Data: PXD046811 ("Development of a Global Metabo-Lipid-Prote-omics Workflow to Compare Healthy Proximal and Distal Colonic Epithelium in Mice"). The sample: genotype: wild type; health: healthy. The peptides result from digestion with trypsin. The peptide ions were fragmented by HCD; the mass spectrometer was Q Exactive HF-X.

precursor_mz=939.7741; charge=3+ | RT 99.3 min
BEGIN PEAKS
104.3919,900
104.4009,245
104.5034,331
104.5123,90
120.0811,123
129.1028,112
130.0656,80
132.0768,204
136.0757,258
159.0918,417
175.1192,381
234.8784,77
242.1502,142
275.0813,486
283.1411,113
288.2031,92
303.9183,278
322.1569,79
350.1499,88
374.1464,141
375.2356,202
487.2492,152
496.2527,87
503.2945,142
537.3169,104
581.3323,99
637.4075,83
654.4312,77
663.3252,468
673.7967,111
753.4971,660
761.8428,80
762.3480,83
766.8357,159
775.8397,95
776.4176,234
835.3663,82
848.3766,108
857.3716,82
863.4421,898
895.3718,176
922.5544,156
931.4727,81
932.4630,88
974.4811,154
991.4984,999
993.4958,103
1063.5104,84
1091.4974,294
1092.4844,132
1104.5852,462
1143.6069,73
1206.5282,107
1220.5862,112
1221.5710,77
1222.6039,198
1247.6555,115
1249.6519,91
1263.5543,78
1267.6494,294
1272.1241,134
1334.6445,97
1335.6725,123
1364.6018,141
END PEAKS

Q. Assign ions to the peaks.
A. 175.12 y1+ +R, 288.20 y2+ +L, 375.24 y3+ +S, 503.29 y4+ +Q, 663.33 y5+ +C(cam), 863.44 y7+ +SL, 991.50 y8+ +Q, 496.25 y8++, 1104.59 y9+ +I, 1267.65 y10+ +Y, 1272.12 y21++, 275.08 b2+ +NC(cam), 374.15 b3+ +V, 895.37 b7+, 1091.50 b9+ +PV, 1206.53 b10+ +N(deam), 1263.55 b11+ +G, 1364.60 b12+ +T, 775.84 b13++ +W, 857.37 b14++ +Y, 974.48 y8-NH3+, 487.25 y8-H2O++, 673.80 b12-H2O++, 766.84 b13-H2O++, 242.15 IQ internal, 322.16 WY-CO internal, 350.15 WY internal, 136.08 immonium Y, 159.09 immonium W

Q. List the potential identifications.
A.
1. NC(cam)VSYRDPVN(deam)GTWYIQSLC(cam)QSLR (probable)

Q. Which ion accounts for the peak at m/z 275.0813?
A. You are looking at b2+ at m/z 275.0813, which corresponds to the first 2 residues (NC), charge 1+.

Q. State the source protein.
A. Caspase-8 (Casp8, O89110), residues 410 to 432.

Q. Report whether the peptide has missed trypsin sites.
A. The missed-cleavage count is 1, with no cut after R6.

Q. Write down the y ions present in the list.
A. y1, y2, y3, y4, y5, y7, y8, y9, y10 and y21.